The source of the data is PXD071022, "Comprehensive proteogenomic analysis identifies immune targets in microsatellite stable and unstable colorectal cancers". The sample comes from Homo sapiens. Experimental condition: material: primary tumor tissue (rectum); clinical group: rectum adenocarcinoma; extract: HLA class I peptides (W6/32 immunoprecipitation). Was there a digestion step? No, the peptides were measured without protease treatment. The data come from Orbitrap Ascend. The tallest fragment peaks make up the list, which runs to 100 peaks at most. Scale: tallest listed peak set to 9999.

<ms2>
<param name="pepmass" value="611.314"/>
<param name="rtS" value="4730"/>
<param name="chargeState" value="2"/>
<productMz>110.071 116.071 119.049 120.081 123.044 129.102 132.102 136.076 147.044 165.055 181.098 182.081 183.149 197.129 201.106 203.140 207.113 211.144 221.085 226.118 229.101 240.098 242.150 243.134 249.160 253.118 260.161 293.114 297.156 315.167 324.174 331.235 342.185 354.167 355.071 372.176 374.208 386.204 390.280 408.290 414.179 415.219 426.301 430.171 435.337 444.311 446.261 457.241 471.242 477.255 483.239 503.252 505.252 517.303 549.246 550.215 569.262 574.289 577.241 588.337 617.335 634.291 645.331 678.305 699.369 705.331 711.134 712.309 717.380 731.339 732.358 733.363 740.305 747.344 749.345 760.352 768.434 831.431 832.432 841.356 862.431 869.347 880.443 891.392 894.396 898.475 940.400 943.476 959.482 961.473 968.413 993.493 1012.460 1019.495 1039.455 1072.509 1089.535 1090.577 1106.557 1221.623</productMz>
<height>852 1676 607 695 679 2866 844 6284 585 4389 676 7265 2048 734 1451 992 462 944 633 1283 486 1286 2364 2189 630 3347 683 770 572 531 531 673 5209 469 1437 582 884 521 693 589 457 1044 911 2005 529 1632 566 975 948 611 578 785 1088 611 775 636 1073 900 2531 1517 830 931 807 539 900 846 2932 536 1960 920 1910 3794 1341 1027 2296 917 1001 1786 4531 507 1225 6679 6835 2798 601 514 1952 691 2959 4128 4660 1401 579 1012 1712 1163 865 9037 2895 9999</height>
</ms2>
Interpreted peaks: 132.102 y1, 136.076 immonium Y, 201.106 a2, 203.140 y2, 229.101 b2, 315.167 internal ADK, 324.174 b3-H2O, 331.235 y3, 342.185 b3, 374.208 internal PIY, 386.204 internal AADK, 446.261 y4, 477.255 a4, 503.252 internal PIYE, 505.252 b4, 517.303 y5, 574.289 internal PIYEA, 588.337 y6, 634.291 b5, 699.369 y7-H2O, 705.331 b6, 717.380 y7, 862.431 y8-H2O, 880.443 y8, 891.392 b8, 1019.495 b9, 1072.509 b10-H2O, 1090.577 y10, 1221.623 p
Ranking: {"MPIYEAADKAL": 0.99}
Elemental formula: C55H88N12O17S
Theoretical neutral mass: 1220.6111 Da
Matched intensity: 35%
Cleavages seen: 10 of 10
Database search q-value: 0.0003
Protein: E3 ubiquitin-protein ligase UBR4 (UBR4, Q5T4S7)
Organism: Homo sapiens
Measured neutral mass: 1220.613 Da
Order not fixed by the main ion series: none
Another precursor seems to contribute: YEHFYEVAY (2+, m/z 610.77): 182.081 y1, 253.118 y2, 293.114 b2, 430.171 b3, 577.241 b4, 740.305 b5, 869.347 b6, 968.413 b7, 1039.455 b8